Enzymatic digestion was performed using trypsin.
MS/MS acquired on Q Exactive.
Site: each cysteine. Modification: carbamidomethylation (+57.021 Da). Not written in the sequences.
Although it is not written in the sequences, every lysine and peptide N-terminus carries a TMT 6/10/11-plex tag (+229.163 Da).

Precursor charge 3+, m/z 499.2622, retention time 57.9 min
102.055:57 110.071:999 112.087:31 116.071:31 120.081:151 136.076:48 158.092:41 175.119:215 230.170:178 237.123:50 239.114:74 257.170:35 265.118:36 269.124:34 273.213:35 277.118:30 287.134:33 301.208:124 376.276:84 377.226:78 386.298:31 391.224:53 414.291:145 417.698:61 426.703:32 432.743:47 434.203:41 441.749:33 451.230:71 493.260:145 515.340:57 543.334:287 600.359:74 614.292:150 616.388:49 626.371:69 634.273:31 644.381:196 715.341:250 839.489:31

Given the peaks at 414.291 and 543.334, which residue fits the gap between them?
The two peaks differ by 129.043; this matches glutamate (E), residue mass 129.043.

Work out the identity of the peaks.
175.12 y1 +R; 451.23 y3 +FE; 614.29 y4 +Y; 715.34 y5 +T; 426.70 y6^2 +H; 301.21 b1 +A; 414.29 b2 +L; 543.33 b3 +E; 644.38 b4 +T; 391.22 b5^2 +H; 441.75 b6^2 +T; 158.09 y1-NH3; 287.13 y2-NH3; 434.20 y3-NH3; 417.70 y6-H2O^2; 626.37 b4-H2O; 432.74 b6-H2O^2; 273.21 a1; 386.30 a2; 515.34 a3; 616.39 a4; 493.26 p-H2O^3; 237.12 int(TY-CO); 239.11 int(TH); 265.12 int(TY); 277.12 int(FE); 102.06 imm. E; 110.07 imm. H; 112.09 imm. R-NH3; 120.08 imm. F; 136.08 imm. Y; 230.17 cleaved tag

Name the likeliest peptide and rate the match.
ALETHTYFER (high)

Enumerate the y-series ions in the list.
y1, y3, y4, y5 and y6.

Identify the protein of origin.
Ig-like domain-containing protein (G5E5T5), residues 322 to 331; it is shared, with other genes numbering 3.

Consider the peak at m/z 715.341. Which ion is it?
The signal at m/z 715.341 corresponds to y5, namely the last 5 residues (TYFER), charge 1+.

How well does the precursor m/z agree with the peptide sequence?
That is an error of -1.5 ppm, since the calculated m/z is 499.2629.